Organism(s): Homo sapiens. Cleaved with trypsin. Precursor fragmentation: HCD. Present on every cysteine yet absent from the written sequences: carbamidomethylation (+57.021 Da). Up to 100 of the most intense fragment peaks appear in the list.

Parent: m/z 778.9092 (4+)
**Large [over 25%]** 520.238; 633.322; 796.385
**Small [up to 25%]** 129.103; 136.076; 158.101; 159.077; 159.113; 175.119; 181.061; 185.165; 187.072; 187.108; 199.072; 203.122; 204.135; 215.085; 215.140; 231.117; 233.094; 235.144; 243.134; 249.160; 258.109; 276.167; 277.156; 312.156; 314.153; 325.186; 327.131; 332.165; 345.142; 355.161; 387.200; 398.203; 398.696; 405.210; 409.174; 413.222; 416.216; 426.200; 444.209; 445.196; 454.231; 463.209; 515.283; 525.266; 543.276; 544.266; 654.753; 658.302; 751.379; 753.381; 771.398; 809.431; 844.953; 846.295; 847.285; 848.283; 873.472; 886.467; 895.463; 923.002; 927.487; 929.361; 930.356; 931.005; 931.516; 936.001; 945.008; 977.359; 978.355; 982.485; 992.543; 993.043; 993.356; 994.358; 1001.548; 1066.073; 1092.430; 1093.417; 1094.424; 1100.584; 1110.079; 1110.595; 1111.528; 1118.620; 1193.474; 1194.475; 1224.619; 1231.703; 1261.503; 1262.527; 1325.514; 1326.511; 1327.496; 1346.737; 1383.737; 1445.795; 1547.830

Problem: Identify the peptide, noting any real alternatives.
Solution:
1. GEASVVDLKKNLEYAATVLESVYIDETR, 0.99

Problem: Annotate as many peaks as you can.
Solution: Imm-Y (136.076), a2+ (159.077), int(SV-CO) (159.113), y1+ (175.119), b2+ (187.072), int(SV) (187.108), int(LE-CO) (215.140), int(LE) (243.134), int(YI-CO) (249.160), b3+ (258.109), y2+ (276.167), int(YI) (277.156), b4-H2O+ (327.131), b4+ (345.142), y3-H2O+ (387.200), y6++ (398.696), y3+ (405.210), a5+ (416.216), b5-H2O+ (426.200), b5+ (444.209), a6+ (515.283), y4+ (520.238), b6-H2O+ (525.266), b6+ (543.276), y5+ (633.322), b7+ (658.302), b8-H2O+ (753.381), b8+ (771.398), y6+ (796.385), b15++ (809.431), b16++ (844.953), b17-H2O++ (886.467), b18-H2O++ (936.001), b18++ (945.008), y8+ (982.485), b19-H2O++ (992.543), b19-NH3++ (993.043), b19++ (1001.548), b20++ (1066.073), b21-H2O++ (1100.584), y9+ (1111.528), y10+ (1224.619)

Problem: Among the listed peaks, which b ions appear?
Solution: b2, b3, b4, b5, b6, b7, b8, b15, b16, b18, b19 and b20.

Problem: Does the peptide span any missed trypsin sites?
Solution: Yes; the enzyme missed 2, after K9 and K10.

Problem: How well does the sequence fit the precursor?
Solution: The calculated m/z comes out at 778.9067, for an error of +3.2 ppm.

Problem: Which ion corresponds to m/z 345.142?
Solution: m/z 345.142 = b4+; the first 4 residues (GEAS), charge 1+.